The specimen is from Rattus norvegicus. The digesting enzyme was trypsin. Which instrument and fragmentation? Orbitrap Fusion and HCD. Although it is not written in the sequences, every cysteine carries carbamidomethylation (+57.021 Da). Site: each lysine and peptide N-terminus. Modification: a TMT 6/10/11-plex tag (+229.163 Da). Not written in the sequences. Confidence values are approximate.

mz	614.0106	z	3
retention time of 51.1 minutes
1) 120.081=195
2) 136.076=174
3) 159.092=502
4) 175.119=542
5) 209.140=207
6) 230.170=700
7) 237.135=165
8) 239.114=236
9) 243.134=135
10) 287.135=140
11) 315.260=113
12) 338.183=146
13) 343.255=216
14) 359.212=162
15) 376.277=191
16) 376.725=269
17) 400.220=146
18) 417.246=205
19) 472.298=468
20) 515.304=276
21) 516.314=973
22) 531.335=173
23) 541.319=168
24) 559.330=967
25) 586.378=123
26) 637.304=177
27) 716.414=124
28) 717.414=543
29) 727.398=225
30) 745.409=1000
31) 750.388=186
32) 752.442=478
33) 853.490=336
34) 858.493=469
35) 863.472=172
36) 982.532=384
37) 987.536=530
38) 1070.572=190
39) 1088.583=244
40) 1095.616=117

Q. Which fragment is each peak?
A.
y1+ +R: 175.12
y3+ +LE: 417.25
y4+ +V: 516.31
y6+ +HV: 752.44
y6++: 376.73
y7+ +T: 853.49
y8+ +E: 982.53
y9+ +L: 1095.62
b1+ +I: 343.26
b2+ +E: 472.30
b3+ +S: 559.33
b4+ +W: 745.41
b5+ +L: 858.49
b6+ +E: 987.54
b7+ +T: 1088.58
y2-NH3+: 287.14
y3-NH3+: 400.22
b3-H2O+: 541.32
b4-H2O+: 727.40
b7-H2O+: 1070.57
a1+: 315.26
a3+: 531.34
a4+: 717.41
int HV-CO: 209.14
int HV: 237.14
int TH: 239.11
int LE: 243.13
int THV: 338.18
Imm-W: 159.09
intact tag: 230.17

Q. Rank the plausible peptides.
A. IESWLETHVVLER
Reliability: very strong

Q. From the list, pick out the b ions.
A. b1, b2, b3, b4, b5, b6 and b7.

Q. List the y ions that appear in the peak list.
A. y1, y3, y4, y6, y7, y8 and y9.